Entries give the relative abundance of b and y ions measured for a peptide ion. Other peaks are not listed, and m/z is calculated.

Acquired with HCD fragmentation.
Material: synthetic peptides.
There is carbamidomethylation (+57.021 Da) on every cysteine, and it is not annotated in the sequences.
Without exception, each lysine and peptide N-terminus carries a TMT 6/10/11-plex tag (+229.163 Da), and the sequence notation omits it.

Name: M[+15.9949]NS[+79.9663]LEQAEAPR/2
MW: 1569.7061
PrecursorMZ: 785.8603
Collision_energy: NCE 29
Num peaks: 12
175.119 23 y(1)
272.172 55 y(2)
343.209 100 y(3)
377.206 23 b(1)
472.251 17 y(4)
491.249 13 b(2)
543.289 30 y(5)
671.347 42 y(6)
800.390 23 y(7)
900.374 19 b(5)
913.474 52 y(8)
1228.512 14 b(8)

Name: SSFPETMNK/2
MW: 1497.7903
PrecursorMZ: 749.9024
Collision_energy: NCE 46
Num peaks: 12
317.202 72 b(1)
376.276 16 y(1)
404.234 100 b(2)
490.319 24 y(2)
551.303 43 b(3)
621.359 13 y(3)
648.355 3 b(4)
722.407 12 y(4)
777.398 16 b(5)
851.449 5 y(5)
878.446 5 b(6)
948.502 11 y(6)

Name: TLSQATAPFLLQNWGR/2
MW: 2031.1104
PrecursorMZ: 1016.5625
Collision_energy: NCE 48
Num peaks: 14
175.119 36 y(1)
232.140 11 y(2)
331.218 100 b(1)
418.220 11 y(3)
444.302 45 b(2)
531.334 40 b(3)
532.263 8 y(4)
659.393 48 b(4)
730.430 32 b(5)
773.405 6 y(6)
831.477 23 b(6)
886.489 4 y(7)
902.514 20 b(7)
1130.611 7 y(9)

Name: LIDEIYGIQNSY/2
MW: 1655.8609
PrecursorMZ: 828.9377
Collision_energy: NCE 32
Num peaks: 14
182.081 4 y(1)
269.113 7 y(2)
343.254 5 b(1)
383.156 3 y(3)
456.338 5 b(2)
511.215 4 y(4)
571.365 15 b(3)
700.408 42 b(4)
813.492 64 b(5)
976.555 38 b(6)
1033.577 100 b(7)
1146.661 45 b(8)
1274.719 16 b(9)
1388.762 2 b(10)

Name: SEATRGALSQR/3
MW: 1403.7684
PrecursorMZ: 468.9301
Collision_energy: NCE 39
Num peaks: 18
175.119 100 y(1)
317.202 8 b(1)
387.719 31 b(5)^2
390.210 54 y(3)
394.230 8 y(7)^2
416.230 15 b(6)^2
446.245 54 b(2)
451.748 23 b(7)^2
480.273 54 y(9)^2
503.294 31 y(4)
508.290 54 b(8)^2
517.282 54 b(3)
544.794 8 y(10)^2
551.806 62 b(9)^2
574.331 23 y(5)
615.836 62 b(10)^2
618.330 15 b(4)
631.352 92 y(6)

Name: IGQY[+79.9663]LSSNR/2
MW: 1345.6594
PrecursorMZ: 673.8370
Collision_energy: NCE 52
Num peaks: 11
175.119 100 y(1)
289.162 16 y(2)
343.254 37 b(1)
376.194 13 y(3)
400.276 36 b(2)
410.173 2 y(6)^2
463.226 10 y(4)
528.334 67 b(3)
576.310 4 y(5)
771.364 11 b(4)
1004.420 1 y(8)

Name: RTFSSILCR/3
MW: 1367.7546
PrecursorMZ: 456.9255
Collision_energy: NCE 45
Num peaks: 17
175.119 100 y(1)
193.639 8 b(1)^2
244.163 4 b(2)^2
317.697 2 b(3)^2
335.150 19 y(2)
361.213 6 b(4)^2
404.729 20 b(5)^2
448.234 35 y(3)
461.271 4 b(6)^2
487.319 2 b(2)
561.318 9 y(4)
634.387 2 b(3)
648.350 16 y(5)
721.419 4 b(4)
735.382 14 y(6)
808.451 10 b(5)
983.498 5 y(8)

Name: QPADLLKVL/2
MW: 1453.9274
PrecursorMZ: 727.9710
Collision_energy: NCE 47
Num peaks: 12
231.170 15 y(2)
358.229 100 b(1)
455.282 6 b(2)
526.319 6 b(3)
588.428 22 y(3)
612.889 3 b(7)^2
641.346 53 b(4)
701.512 11 y(4)
754.430 12 b(5)
814.596 7 y(5)
929.623 2 y(6)
1097.713 6 y(8)

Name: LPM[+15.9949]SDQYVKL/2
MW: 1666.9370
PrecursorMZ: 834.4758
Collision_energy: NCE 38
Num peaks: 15
343.254 100 b(1)
440.307 4 b(2)
489.360 33 y(2)
588.428 17 y(3)
663.352 5 y(9)^2
751.492 12 y(4)
768.928 2 b(9)^2
789.401 4 b(5)
879.550 17 y(5)
917.460 1 b(6)
994.577 6 y(6)
1080.523 1 b(7)
1081.609 9 y(7)
1179.592 1 b(8)
1325.697 6 y(9)

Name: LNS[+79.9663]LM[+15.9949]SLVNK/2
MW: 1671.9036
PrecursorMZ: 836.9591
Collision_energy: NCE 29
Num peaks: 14
343.254 79 b(1)
376.276 66 y(1)
457.297 65 b(2)
490.319 100 y(2)
589.387 63 y(3)
702.471 40 y(4)
789.503 70 y(5)
884.415 23 b(5)
936.539 26 y(6)
1049.623 38 y(7)
1183.599 18 b(8)
1216.621 9 y(8)
1297.642 8 b(9)
1330.664 11 y(9)

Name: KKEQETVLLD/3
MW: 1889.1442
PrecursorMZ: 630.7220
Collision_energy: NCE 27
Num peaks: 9
134.045 3 y(1)
247.129 39 y(2)
360.213 6 y(3)
537.368 3 b(3)^2
665.919 6 b(5)^2
716.442 21 b(6)^2
765.977 67 b(7)^2
822.519 100 b(8)^2
879.061 3 b(9)^2

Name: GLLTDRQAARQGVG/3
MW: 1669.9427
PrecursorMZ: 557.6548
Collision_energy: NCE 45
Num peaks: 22
175.108 11 y(2)
287.192 41 b(1)
360.188 3 y(4)
393.714 2 y(8)^2
400.276 100 b(2)
443.271 16 b(6)^2
471.765 31 y(9)^2
507.301 8 b(7)^2
513.360 53 b(3)
516.289 7 y(5)
542.819 12 b(8)^2
578.338 14 b(9)^2
587.326 24 y(6)
614.407 14 b(4)
636.344 2 y(12)^2
656.388 9 b(10)^2
658.363 28 y(7)
692.886 2 y(13)^2
729.434 29 b(5)
786.422 19 y(8)
885.536 2 b(6)
1155.668 2 b(9)